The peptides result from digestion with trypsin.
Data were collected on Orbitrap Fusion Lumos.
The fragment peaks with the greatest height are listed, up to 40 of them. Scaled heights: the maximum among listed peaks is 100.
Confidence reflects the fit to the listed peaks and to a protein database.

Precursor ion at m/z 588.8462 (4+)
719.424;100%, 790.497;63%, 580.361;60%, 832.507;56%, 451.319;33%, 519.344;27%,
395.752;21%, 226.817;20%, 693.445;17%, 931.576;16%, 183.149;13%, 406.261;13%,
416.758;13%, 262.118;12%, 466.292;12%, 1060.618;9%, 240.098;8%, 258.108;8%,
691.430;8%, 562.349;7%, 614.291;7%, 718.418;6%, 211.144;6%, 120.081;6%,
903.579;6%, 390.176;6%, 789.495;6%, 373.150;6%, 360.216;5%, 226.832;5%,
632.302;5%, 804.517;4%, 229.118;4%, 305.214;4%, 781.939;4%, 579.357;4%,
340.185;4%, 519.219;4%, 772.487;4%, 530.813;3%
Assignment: (tmtpro)-TIAELVEQFNLPIEK(tmtpro) (confidence 99%)
Calculated mass: 2351.3597 Da | Explained intensity: 84% | Bonds covered: 11 of 14 | Order not shown by the fragments: A3-E4, Q8-N10
Matched peaks:
m/z 719.42: b4
m/z 790.50: y4
m/z 580.36: y2
m/z 832.51: b5
m/z 451.32: y1
m/z 519.34: b2
m/z 395.75: y4++
m/z 693.45: y3
m/z 931.58: b6
m/z 183.15: internal LP-CO
m/z 406.26: b1
m/z 262.12: internal FN
m/z 1060.62: b7
m/z 240.10: internal EQ-H2O
m/z 258.11: internal EQ
m/z 691.43: a4
m/z 562.35: y2-H2O
m/z 211.14: internal LP
m/z 120.08: F immonium
m/z 903.58: y5
m/z 390.18: internal QFN
m/z 804.52: a5
m/z 229.12: internal VE
m/z 305.21: cleaved tag
m/z 340.19: internal PIE
m/z 519.22: internal EQFN
m/z 772.49: y4-H2O